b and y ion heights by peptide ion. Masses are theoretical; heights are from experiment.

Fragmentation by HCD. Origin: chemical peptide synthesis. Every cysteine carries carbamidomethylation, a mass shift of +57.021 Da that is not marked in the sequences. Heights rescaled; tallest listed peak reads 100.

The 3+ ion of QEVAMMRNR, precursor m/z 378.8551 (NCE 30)
175.119	12	y1
223.135	1	y3^2+
258.108	1	b2
288.655	7	y4^2+
289.162	7	y2
354.176	24	y5^2+
357.177	1	b3
389.694	100	y6^2+
423.702	1	b7^2+
439.228	79	y7^2+
480.723	4	b8^2+
503.750	15	y8^2+
576.303	1	y4
707.344	2	y5
778.381	1	y6

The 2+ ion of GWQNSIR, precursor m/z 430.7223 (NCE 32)
175.119	19	y1
244.108	33	b2
288.203	4	y2
309.172	1	y5^2+
372.167	1	b3
375.235	11	y3
402.212	1	y6^2+
489.278	42	y4
617.337	100	y5

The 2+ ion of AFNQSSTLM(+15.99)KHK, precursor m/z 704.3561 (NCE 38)
147.113	32	y1
219.113	100	b2
284.172	81	y2
333.156	34	b3
412.267	29	y3
461.214	12	b4
559.302	11	y4
595.303	13	y10^2+
672.386	16	y5
773.434	17	y6
860.466	51	y7
947.498	48	y8
1189.599	15	y10

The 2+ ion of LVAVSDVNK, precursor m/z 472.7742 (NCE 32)
147.113	19	y1
213.160	42	b2
261.156	21	y2
284.197	12	b3
360.224	12	y3
475.251	3	y4
562.283	26	y5
661.352	16	y6
732.389	100	y7
831.457	13	y8